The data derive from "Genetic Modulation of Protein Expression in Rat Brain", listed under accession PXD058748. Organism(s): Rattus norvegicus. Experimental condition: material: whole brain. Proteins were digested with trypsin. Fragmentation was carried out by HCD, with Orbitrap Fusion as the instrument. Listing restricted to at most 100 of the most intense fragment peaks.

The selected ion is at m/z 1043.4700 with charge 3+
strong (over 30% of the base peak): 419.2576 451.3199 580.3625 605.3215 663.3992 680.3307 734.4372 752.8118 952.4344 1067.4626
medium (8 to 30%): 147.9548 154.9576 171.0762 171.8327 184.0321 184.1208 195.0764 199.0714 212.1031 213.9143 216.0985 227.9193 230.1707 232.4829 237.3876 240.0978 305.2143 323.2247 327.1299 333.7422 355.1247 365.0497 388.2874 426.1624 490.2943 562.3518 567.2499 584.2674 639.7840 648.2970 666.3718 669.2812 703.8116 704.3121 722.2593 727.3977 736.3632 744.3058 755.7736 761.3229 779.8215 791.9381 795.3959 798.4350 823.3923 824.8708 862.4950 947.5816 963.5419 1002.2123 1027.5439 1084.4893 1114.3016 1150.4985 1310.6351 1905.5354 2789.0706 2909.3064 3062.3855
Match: (+304.21)-NADMSEDM(+15.99)QQDAVDC(+57.02)ATQAM(+15.99)EK(+304.21) [fairly confident]
Modified residues: a TMTpro tag on the N-terminus, oxidation on M8, carbamidomethylation on C15, oxidation on M20 and a TMTpro tag on K22; Precursor error: +5.8 ppm; Matched intensity: 50%; Cleavages seen: 12 of 21; Measured neutral mass: 3127.388 Da; Order not fixed by the main ion series: M8-A16, T17-Q18
Labelled peaks: intact tag = 305.21, b(1) = 419.26, y(1) = 451.32, b(2) = 490.29, y(2)-H2O = 562.35, y(2) = 580.36, b(3) = 605.32, y(3)-CH4SO = 663.40, y(3) = 727.40, y(4)-CH4SO = 734.44, b(4) = 736.36, a(5) = 795.40, y(4) = 798.44, b(5) = 823.39, y(5)-CH4SO = 862.50, b(6) = 952.43, y(6)-CH4SO = 963.54, y(6) = 1027.54, b(7) = 1067.46, b(8)-CH4SO = 1150.50